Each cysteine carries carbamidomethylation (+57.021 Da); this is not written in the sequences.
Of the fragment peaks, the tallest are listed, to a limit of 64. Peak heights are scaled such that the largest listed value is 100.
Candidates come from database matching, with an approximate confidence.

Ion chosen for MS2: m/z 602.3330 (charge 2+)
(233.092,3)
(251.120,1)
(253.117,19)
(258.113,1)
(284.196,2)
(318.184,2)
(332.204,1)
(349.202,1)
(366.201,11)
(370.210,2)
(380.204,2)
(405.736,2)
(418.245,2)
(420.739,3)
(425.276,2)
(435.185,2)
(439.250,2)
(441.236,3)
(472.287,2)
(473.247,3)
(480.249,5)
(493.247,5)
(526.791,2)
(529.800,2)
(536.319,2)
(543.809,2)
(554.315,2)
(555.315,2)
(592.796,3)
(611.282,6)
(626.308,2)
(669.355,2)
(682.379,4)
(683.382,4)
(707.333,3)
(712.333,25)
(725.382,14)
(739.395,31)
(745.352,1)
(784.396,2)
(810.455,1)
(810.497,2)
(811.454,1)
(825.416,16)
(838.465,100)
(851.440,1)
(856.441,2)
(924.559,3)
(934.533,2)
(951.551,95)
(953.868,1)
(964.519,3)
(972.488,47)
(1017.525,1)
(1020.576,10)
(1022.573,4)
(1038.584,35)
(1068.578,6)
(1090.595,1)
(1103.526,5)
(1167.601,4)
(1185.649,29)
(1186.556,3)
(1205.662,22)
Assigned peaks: 253.117 is y2; 366.201 is y3; 1090.595 is y9; 425.276 is b3; 554.315 is b4; 682.379 is b5; 739.395 is b6; 370.210 is b6 2+; 838.465 is b7; 951.551 is b8; 1038.584 is b9; 934.533 is b8-NH3; 1020.576 is b9-H2O; 441.236 is internal PK[hydroxyisobutyryl]E; 725.382 is internal PK[hydroxyisobutyryl]EQGV
Possible sequences:
- IPK[hydroxyisobutyryl]EQGVLSF: fairly high
Theoretical neutral mass: 1202.6547 Da
Share of listed intensity explained: 57%
Bonds covered: 8 of 9
Organism: Mus musculus
Measured neutral mass: 1202.651 Da
Specificity: one end was not made by the enzyme
Order not fixed by the main ion series: P2-K3

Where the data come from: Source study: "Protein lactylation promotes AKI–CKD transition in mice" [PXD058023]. Sample source (organism): Mus musculus. Protease: trypsin. The experiment used timsTOF Pro as its mass spectrometer. Peaks come from MaxQuant's processed lists, in which most multiply charged fragments are given as 1+.